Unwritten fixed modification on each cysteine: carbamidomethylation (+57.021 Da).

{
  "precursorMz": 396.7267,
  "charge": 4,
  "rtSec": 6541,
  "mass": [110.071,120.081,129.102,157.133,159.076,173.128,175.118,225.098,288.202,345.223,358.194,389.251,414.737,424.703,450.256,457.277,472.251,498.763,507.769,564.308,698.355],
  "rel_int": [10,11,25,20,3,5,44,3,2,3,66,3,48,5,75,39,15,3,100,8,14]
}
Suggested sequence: KQSILDAISRPAER 99%
PTMs: none | Error: -0.9 ppm | Backbone bonds with an ion: 7 of 13 | Protein: Membrane-bound lytic murein transglycosylase B (mltB, Q88DM0) | Location: 78-91 | Species: Pseudomonas putida | Precursor neutral mass: 1582.878 Da | Stretches of unproven order: K1-I4, S9-R10, P11-E13
What each peak is:
y1: 175.118
y4: 472.251
y6²⁺: 358.194
y7²⁺: 414.737
y8²⁺: 450.256
y9²⁺: 507.769
y10²⁺: 564.308
b4: 457.277
y6-NH3: 698.355
y9-H2O²⁺: 498.763
b2-H2O²⁺: 120.081

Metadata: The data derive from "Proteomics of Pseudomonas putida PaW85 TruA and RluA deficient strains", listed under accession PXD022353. Organism(s): Pseudomonas putida KT2440. Recorded for this sample: strain: PaW85 (KT2440 isogenic); material: whole cells; genotype: wild type; medium: M9 glucose + casamino acids; time: mid-log phase. Digestion was done with trypsin. Acquisition instrument: LTQ Orbitrap XL.